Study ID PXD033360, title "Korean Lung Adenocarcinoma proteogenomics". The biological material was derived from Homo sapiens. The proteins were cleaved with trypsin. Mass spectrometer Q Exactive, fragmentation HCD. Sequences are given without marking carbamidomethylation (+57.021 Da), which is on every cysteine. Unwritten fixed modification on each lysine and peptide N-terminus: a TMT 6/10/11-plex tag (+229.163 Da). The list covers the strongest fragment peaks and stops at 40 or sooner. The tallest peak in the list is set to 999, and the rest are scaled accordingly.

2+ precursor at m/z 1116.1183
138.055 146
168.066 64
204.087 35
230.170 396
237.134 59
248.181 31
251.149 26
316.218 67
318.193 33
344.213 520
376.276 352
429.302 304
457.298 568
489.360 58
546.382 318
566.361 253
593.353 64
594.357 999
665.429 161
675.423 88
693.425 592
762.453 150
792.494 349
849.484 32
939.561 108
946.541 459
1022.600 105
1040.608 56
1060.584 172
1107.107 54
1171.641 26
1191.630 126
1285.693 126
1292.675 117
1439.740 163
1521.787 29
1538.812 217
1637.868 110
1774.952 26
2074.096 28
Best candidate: NLHVVFTMNPSSEGLK (prob. 99%)
PTMs: only the fixed ones | Elemental formula: C94[13C]8H165N23[15N]2O28S | Theoretical neutral mass: 2230.2186 Da | Precursor error: +1.6 ppm | Matched intensity: 95% | Bond coverage: 15 of 15 | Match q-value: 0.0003 | From protein: Cytoplasmic dynein 1 heavy chain 1 (DYNC1H1, Q14204)
Fragment assignments: 594.357: b3 | 693.425: b4 | 457.298: b2 | 344.213: b1 | 946.541: y7 | 230.170: whole tag | 376.276: y1 | 792.494: b5 | 546.382: y3 | 429.302: a2 | 566.361: a3 | 1538.812: y12 | 1060.584: y8 | 1439.740: y11 | 665.429: a4 | 762.453: y5 | 1191.630: y9 | 1285.693: b9 | 1292.675: y10 | 1637.868: y13 | 939.561: b6 | 1022.600: b7-18 | 675.423: y4 | 316.218: a1 | 237.134: internal-HV | 489.360: y2 | 1040.608: b7 | 1107.107: parent-18^2 | 849.484: y6 | 1521.787: y12-17 | 251.149: internal-LH | 1774.952: y14 | 1171.641: b8